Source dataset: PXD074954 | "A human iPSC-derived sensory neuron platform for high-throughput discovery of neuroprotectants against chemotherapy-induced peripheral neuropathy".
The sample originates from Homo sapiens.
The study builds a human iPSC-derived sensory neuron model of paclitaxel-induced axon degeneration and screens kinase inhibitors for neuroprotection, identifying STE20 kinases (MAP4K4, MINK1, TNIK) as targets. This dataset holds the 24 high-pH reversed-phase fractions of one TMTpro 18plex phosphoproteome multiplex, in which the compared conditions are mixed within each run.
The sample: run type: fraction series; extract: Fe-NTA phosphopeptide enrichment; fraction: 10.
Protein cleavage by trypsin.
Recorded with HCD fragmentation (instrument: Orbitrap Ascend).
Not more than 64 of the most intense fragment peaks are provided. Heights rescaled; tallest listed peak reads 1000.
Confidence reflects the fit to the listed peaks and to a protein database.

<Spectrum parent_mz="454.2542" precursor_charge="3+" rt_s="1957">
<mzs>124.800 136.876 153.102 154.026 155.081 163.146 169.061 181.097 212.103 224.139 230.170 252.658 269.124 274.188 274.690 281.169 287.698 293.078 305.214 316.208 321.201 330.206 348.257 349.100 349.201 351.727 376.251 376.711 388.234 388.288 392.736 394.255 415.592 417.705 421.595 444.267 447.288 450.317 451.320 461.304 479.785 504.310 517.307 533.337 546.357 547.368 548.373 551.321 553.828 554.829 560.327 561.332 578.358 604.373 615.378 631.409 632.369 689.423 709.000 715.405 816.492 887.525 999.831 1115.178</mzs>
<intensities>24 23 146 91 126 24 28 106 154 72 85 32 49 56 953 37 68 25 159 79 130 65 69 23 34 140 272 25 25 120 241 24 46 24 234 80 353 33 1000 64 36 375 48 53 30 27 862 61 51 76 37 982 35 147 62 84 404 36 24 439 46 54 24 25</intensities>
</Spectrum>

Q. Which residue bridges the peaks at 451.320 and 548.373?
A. A residue mass of 97.053, that of proline (P), matches the observed gap of 97.053.

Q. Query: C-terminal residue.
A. K (lysine).

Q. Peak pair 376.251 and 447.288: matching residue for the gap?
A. With a residue mass of 71.037, alanine (A) matches the gap of 71.037.

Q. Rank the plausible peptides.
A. (+304.21)-AAGGAT(+79.97)PK(+304.21)
Confidence in the match: 99%
Runners-up: none in contention

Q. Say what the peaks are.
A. y1 at 451.32; b4 at 561.33; y2++ at 274.69; y2 at 548.37; b6-H3PO4 at 715.41; b5 at 632.37; b3 at 504.31; b2 at 447.29; b1 at 376.25; p-H3PO4+++ at 421.60; tag ion at 305.21; a5 at 604.37; y4-H3PO4++ at 351.73; y3-H3PO4 at 631.41; y7-H3PO4++ at 444.27; y3-H3PO4++ at 316.21; a1 at 348.26; y7-H3PO4 at 887.53; a4 at 533.34; y6-H3PO4 at 816.49

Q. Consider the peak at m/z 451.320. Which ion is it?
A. The peak at m/z 451.320 is assigned to y1, which represents the last residue (K), charge 1+.

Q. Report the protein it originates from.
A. Histone H1.2 (H1-2, P16403), residues 141 to 148.

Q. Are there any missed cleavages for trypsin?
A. Zero.

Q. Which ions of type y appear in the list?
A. y1 and y2.